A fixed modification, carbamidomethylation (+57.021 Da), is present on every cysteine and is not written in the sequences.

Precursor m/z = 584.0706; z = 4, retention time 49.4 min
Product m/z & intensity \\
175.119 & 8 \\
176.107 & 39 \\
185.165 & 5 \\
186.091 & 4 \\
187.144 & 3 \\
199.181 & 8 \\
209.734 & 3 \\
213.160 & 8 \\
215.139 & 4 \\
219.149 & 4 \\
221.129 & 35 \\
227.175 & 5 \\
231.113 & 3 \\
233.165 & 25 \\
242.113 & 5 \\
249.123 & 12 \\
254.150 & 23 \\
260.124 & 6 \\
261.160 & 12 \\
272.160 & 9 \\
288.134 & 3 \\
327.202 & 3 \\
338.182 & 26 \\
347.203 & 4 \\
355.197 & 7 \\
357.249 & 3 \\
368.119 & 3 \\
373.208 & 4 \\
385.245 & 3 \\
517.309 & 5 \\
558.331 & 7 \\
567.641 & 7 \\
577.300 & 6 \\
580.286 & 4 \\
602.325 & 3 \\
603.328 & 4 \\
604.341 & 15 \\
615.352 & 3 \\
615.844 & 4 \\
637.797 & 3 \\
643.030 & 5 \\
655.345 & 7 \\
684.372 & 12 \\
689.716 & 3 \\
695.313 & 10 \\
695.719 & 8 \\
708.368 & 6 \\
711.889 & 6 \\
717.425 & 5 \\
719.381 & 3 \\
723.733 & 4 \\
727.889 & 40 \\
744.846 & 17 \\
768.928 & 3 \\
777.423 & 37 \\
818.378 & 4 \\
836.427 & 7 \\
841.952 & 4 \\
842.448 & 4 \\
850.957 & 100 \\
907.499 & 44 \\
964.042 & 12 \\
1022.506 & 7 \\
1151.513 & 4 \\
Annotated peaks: y1 (175.119), int TL-CO (187.144), int LI-CO (199.181), int TL (215.139), a2 (221.129), int LI (227.175), b2-H2O (231.113), int IF-CO (233.165), int TGT-H2O (242.113), b2 (249.123), int GTL-H2O (254.150), int TGT (260.124), int IF (261.160), int GTL (272.160), b3-H2O (288.134), y3 (347.203), int TGTL (373.208), int GTLI (385.245), y5 (517.309), y10++ (558.331), y15+++ (567.641), y6 (604.341), b6-H2O (615.352), y11++ (615.844), y17+++ (643.030), y12++ (684.372), y19+++ (695.719), y7 (717.425), y13-NH3++ (719.381), y13++ (727.889), y14++ (777.423), y15-H2O++ (841.952), y15-NH3++ (842.448), y15++ (850.957), y16++ (907.499), y17++ (964.042)
Putative peptide: FTGTLIFVSHDRELISGLATR
Reliability: firm, 99%
Also possible: n/a
PTMs: none; Precursor error: -0.3 ppm; Intensity explained: 71%; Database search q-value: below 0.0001; From protein: Probable ATP-binding protein YbiT (H16_A1921, Q0KAE9); Protein positions: 492-512; Taxon: Cupriavidus necator; Precursor neutral mass: 2332.253 Da

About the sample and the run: Sample from Cupriavidus necator H16. Recorded for this sample: strain: H16 (DSM 428); genome: GCA_000009285.2; material: whole cells; setting: chemostat steady state; medium: minimal medium, ammonium limitation (fructose carbon source); dilution rate: 0.20 per hour. The enzyme used for digestion was trypsin. Run on Q Exactive HF, fragmented with HCD.